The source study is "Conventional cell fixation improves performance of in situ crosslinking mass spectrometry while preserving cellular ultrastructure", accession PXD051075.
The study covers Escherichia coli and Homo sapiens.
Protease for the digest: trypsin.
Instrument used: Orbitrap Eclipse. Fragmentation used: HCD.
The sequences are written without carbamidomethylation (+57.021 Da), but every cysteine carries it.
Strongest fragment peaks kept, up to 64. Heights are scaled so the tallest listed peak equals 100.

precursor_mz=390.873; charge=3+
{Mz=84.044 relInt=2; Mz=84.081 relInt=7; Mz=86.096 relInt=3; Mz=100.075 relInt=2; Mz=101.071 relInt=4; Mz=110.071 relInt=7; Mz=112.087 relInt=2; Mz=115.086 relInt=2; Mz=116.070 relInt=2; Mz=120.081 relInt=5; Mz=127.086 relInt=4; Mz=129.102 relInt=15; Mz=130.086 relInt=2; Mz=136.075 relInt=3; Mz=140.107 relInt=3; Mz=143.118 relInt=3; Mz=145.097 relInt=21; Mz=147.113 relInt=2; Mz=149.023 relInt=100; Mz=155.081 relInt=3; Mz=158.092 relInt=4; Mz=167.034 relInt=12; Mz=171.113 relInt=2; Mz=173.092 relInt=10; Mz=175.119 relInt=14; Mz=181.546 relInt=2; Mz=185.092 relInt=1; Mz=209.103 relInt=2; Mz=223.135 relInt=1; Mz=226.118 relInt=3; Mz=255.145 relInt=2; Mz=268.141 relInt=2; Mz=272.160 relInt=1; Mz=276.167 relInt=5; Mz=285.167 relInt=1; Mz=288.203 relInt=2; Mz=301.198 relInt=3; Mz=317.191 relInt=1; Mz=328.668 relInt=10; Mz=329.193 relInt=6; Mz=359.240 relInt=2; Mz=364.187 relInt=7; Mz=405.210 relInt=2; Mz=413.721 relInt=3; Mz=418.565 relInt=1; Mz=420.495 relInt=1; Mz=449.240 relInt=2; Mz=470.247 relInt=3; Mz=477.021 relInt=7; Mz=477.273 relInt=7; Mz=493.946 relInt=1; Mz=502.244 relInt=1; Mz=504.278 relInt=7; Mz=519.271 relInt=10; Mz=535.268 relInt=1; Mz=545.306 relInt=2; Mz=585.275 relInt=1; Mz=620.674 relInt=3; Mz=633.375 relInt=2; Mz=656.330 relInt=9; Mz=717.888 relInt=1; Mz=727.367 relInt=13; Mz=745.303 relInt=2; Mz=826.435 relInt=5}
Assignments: 175.119 y1 +R, 359.240 y2 +K[Propionyl], 519.271 y3 +C, 656.330 y4 +H, 328.668 y4^2+, 727.367 y5 +A, 364.187 y5^2+, 826.435 y6 +V, 413.721 y6^2+, 449.240 y7^2+ +A, 173.092 b2 +TA, 158.092 y1-17, 502.244 y3-17, 405.210 y6-17^2+, 155.081 b2-18, 145.097 a2, 272.160 int TAV, 110.071 Imm-H, 112.087 Imm-R-17
Potential peptides:
* TATAVAHCK[Propionyl]R 0.90
Modifications: propionylation on K9; Theoretical neutral mass: 1169.5975 Da; Bonds covered: 8 of 9; Protein: Small ribosomal subunit protein uS9 (RPS16, P62249); Species: Homo sapiens; Observed mass: 1169.597 Da; Residues the ladder does not order: T1-A2